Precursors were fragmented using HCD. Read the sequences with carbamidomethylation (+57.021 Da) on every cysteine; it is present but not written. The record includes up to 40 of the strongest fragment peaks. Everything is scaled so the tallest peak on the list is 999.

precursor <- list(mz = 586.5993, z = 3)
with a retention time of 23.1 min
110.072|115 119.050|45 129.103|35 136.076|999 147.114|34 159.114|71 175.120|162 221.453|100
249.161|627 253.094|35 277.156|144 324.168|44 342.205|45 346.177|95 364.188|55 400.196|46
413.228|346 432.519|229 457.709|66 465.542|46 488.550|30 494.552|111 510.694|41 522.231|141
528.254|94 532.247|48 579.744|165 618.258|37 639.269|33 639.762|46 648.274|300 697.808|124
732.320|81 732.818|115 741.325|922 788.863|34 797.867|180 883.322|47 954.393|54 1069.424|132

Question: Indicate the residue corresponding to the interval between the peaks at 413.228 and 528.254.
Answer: The gap is 115.026, which matches aspartate (D), residue mass 115.027.

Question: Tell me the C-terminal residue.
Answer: Arginine, i.e. R.

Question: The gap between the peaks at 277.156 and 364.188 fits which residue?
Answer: With a residue mass of 87.032, serine (S) matches the gap of 87.032.

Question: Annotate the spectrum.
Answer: immonium Y 136.076, y12++ 741.325, a2+ 249.161, y3+ 413.228, y10++ 648.274, y13++ 797.867, y9++ 579.744, y1+ 175.120, b2+ 277.156, y8++ 522.231, y11++ 697.808, b12-H2O++ 732.818, immonium H 110.072, y12+++ 494.552, b3-H2O+ 346.177, y4+ 528.254, y12-H2O++ 732.320, y7++ 457.709, b3+ 364.188, y13+++ 532.247, y6++ 400.196, y10-NH3++ 639.762, y11+++ 465.542, SVH internal 324.168, HD internal 253.094, y13-H2O++ 788.863, y10-H2O++ 639.269

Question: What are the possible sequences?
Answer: YLSVHDEDRDDHTR, 0.99